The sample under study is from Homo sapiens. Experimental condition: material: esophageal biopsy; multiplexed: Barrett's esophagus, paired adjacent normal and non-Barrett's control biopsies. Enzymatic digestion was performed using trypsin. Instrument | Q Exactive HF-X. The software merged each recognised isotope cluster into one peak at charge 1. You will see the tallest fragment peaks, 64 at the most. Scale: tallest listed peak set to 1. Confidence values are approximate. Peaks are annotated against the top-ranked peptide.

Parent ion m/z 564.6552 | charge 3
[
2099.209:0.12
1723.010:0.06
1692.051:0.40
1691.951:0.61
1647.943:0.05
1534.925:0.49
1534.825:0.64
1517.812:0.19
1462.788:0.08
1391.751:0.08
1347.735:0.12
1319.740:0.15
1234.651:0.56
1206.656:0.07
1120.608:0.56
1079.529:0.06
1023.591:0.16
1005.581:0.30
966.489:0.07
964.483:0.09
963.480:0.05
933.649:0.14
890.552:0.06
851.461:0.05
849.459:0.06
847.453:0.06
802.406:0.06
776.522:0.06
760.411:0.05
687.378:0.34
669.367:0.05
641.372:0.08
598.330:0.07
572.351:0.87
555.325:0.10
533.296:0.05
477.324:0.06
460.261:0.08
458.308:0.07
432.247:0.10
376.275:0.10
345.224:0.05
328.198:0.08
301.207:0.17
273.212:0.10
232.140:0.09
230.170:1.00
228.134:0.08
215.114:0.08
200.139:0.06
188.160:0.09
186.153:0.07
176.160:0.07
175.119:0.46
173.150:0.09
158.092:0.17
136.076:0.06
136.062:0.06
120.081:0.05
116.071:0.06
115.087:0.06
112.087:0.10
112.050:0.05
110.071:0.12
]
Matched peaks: y1 +R at 175.119; y2 +G at 232.140; y3 +L at 345.224; y4 +L at 458.308; y5 +N at 572.351; y6 +N(+0.98) at 687.378; y7 +D at 802.406; y10 +MTK(+229.16) at 1391.751; b1 +(+229.16)-A at 301.207; b2 +M at 432.247; b3 +T at 533.296; b4 +K(+229.16) at 890.552; b5 +D at 1005.581; b6 +N(+0.98) at 1120.608; b7 +N at 1234.651; b8 +L at 1347.735; y1-NH3 at 158.092; y2-NH3 at 215.114; y3-NH3 at 328.198; y5-NH3 at 555.325; a1 at 273.212; a7 at 1206.656; a8 at 1319.740; p at 1691.951; internal NL-CO at 200.139; internal NL at 228.134; R-NH3 immonium at 112.087; tag ion at 230.170
Best match: (+229.16)-AMTK(+229.16)DN(+0.98)NLLGR
Confidence in the match: very high, 99%
Also possible: none found
Modified residues: a TMT 6/10/11-plex tag on the N-terminus, a TMT 6/10/11-plex tag on K4 and deamidation on N6; Calculated mass: 1690.9442 Da; Error: -0.2 ppm; Cleavages seen: 10 of 10; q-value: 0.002; Order not shown by the fragments: none